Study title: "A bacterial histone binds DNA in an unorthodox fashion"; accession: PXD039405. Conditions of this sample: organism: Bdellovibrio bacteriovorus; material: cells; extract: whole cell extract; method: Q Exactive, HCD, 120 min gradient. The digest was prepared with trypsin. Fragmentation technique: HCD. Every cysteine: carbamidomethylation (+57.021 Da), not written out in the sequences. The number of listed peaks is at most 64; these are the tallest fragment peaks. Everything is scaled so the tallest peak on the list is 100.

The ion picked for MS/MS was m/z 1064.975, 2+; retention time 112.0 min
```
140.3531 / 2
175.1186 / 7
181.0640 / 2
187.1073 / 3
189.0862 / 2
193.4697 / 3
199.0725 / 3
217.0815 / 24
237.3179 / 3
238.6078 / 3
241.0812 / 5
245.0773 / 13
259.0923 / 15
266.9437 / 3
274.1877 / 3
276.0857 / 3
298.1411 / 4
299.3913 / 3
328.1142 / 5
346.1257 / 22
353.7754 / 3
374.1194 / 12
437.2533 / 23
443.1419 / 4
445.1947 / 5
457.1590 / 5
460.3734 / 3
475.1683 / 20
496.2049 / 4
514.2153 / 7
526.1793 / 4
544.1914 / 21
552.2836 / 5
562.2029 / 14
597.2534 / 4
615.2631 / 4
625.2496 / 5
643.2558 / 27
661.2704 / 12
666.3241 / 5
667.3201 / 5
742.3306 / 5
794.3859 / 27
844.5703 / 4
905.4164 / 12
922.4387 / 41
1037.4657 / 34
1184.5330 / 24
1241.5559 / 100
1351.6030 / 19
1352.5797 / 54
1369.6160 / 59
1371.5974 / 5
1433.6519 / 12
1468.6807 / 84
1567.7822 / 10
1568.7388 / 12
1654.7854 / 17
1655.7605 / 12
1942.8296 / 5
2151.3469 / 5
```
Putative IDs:
1. TDEESVVQGFDQGANDYVR - confident, 99%
Bonds covered: 16 of 18
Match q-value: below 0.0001
Protein match: DNA-binding response regulator (B9G79_15550, A0A1Z3NBR0)
Location: 83-101
Measured neutral mass: 2127.935 Da
Fragment assignments: {"y1": 175.1186, "internal SV": 187.1073, "a2": 189.0862, "b2-H2O": 199.0725, "b2": 217.0815, "internal EE-H2O": 241.0812, "internal DE": 245.0773, "internal EE": 259.0923, "y2": 274.1877, "b3-H2O": 328.1142, "b3": 346.1257, "internal DEE": 374.1194, "y3": 437.2533, "internal EESV": 445.1947, "b4-H2O": 457.1590, "b4": 475.1683, "b5-H2O": 544.1914, "y4": 552.2836, "b5": 562.2029, "b6-H2O": 643.2558, "b6": 661.2704, "y5": 666.3241, "b7-H2O": 742.3306, "y7": 794.3859, "y8-NH3": 905.4164, "y8": 922.4387, "y9": 1037.4657, "y10": 1184.5330, "y11": 1241.5559, "y12-H2O": 1351.6030, "y12-NH3": 1352.5797, "y12": 1369.6160, "y13": 1468.6807, "y15": 1654.7854}